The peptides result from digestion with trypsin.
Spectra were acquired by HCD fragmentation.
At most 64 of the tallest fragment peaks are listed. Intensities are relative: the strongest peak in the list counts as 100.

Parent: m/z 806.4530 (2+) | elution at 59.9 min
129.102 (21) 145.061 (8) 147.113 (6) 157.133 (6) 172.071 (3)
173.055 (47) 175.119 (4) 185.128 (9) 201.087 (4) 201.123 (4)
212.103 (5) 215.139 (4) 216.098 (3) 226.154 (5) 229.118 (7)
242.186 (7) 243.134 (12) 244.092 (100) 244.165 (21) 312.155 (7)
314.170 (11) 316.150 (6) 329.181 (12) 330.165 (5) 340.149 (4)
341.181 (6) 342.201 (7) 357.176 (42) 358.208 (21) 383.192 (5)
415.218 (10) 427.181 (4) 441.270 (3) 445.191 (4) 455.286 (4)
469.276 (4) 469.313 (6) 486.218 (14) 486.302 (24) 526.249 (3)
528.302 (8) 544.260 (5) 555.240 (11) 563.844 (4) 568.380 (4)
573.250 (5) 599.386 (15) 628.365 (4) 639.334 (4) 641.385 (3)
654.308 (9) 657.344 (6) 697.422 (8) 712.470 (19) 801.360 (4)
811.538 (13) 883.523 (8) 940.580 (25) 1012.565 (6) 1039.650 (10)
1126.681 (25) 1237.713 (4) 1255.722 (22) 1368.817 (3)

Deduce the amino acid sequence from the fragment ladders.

Charge 2+ and m/z 806.4530 put the neutral mass of the precursor at 1610.891 Da.

y series, read from the C-terminus, beginning at water plus a proton (19.018):
y1 147.113: +128.095 = K
y2 244.165: +97.052 = P
y3 358.208: +114.043 = N
y4 486.302: +128.094 = K
y5 599.386: +113.084 = L/I
y6 712.470: +113.084 = L/I
y7 811.538: +99.068 = V
y8 940.580: +129.042 = E
y9 1039.650: +99.070 = V
y10 1126.681: +87.031 = S
y11 1255.722: +129.041 = E
y12 1368.817: +113.095 = L/I
Gap from the last y ion to MH+: 243.08 = a gap that fits D + Q, or E + N, or G + W (order open)

b series, N-terminal residue first, counted from a proton (1.007):
b 173.055: +172.048 = a gap that fits D + G (order open)
b 244.092: +71.037 = A
b 357.176: +113.084 = L/I
b 486.218: +129.042 = E
b 573.250: +87.032 = S
b 801.360: +228.110 = a gap that fits D + L/I, or E + V, or M + P (order open)

The steps fix (172.048 Da)ALESVEVLLKNPK, where a mass stands for residues that they leave open. Any L could be I.

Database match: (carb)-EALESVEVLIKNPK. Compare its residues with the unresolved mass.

(carb)-E accounts for the 172.048 gap (calc. 172.048).
The whole peptide comes to 1610.888 Da, against 1610.891 measured.

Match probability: 0.99
Fragment matches: {"y(1)+": 147.113, "y(2)+": 244.165, "y(3)+": 358.208, "y(4)+": 486.302, "y(5)+": 599.386, "y(6)+": 712.470, "y(7)+": 811.538, "y(8)+": 940.580, "y(9)+": 1039.650, "y(10)+": 1126.681, "y(10)++": 563.844, "y(11)+": 1255.722, "y(11)++": 628.365, "y(12)+": 1368.817, "b(1)+": 173.055, "b(2)+": 244.092, "b(3)+": 357.176, "b(4)+": 486.218, "b(5)+": 573.250, "b(7)+": 801.360, "y(1)-H2O+": 129.102, "y(2)-H2O+": 226.154, "y(3)-NH3+": 341.181, "y(4)-NH3+": 469.276, "y(11)-H2O+": 1237.713, "b(5)-H2O+": 555.240, "b(6)-H2O+": 654.308, "a(1)+": 145.061, "a(2)+": 216.098, "a(3)+": 329.181, "int AL-CO": 157.133, "int AL": 185.128, "int VE-CO": 201.123, "int NP": 212.103, "int LE-CO": 215.139, "int VE": 229.118, "int IK": 242.186, "int LE": 243.134, "int LES-H2O": 312.155, "int ALE": 314.170, "int ESV": 316.150, "int LES": 330.165, "int EVL": 342.201, "int SVEV": 415.218, "int VEVL": 441.270, "int ESVE": 445.191, "int EVLI": 455.286, "int LIKN": 469.313}